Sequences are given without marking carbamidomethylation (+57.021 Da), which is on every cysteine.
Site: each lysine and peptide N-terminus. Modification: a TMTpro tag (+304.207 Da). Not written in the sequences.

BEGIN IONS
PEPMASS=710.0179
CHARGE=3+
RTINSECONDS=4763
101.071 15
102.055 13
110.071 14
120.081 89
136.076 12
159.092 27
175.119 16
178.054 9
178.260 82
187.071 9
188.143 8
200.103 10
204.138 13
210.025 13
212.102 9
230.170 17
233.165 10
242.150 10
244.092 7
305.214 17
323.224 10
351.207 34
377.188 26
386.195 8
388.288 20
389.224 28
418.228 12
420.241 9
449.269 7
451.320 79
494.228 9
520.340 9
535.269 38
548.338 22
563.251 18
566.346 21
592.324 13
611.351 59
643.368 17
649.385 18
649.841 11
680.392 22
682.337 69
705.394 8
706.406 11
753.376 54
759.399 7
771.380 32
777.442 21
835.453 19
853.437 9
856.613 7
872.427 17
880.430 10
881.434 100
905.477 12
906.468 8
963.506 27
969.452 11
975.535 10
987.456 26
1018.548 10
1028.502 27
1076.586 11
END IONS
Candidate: DDFAQFLDTCCK 0.99
Mods: only the fixed ones
Monoisotopic mass: 2127.0262 Da
Species: Mus musculus
Order taken from the database: none
Fragment annotation:
451.320	y1
611.351	y2
771.380	y3
386.195	y3++
872.427	y4
987.456	y5
494.228	y5++
420.241	b1
535.269	b2
682.337	b3
753.376	b4
881.434	b5
1028.502	b6
969.452	y5-H2O
853.437	a5
200.103	internal AQ
101.071	immonium Q
120.081	immonium F
305.214	whole tag

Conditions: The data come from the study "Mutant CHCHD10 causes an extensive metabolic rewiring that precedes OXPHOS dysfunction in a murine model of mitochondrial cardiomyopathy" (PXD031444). Species of origin: Mus musculus. Peptides were produced with trypsin as the protease. The instrument in this experiment was Orbitrap Fusion Lumos; ions were fragmented by HCD.